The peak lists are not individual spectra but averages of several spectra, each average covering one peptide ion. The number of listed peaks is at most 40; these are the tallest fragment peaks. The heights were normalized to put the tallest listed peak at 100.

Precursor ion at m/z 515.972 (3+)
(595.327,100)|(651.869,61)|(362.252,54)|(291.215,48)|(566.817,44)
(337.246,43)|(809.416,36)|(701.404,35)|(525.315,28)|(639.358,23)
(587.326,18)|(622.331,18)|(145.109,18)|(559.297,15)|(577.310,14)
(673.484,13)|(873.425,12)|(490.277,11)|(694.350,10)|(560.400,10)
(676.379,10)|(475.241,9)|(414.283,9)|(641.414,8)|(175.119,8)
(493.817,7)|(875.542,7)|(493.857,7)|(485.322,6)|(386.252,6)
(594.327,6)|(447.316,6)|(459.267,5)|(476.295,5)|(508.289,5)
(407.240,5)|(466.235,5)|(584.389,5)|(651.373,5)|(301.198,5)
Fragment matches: 595.327 [y9²⁺]; 651.869 [y10²⁺]; 566.817 [y8²⁺]; 337.246 [y4²⁺]; 145.109 [tag ion]; 673.484 [y4]; 873.425 [b7]; 560.400 [y3]; 414.283 [b3]; 175.119 [y1]; 875.542 [y6]; 447.316 [y2]
Peptide matches:
#1 [+144.1021]-VLGPC[+57.0215]SDILK[+144.1021]R (99%)
PTMs: an iTRAQ 4-plex tag on the N-terminus, carbamidomethylation on C5 and an iTRAQ 4-plex tag on K10
Intensity explained: 45%
Bonds covered: 8 of 10
Order not fixed by the main ion series: P4-C5, S6-D7

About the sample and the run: Sample source (organism): Plasmodium falciparum. The method of fragmentation was HCD.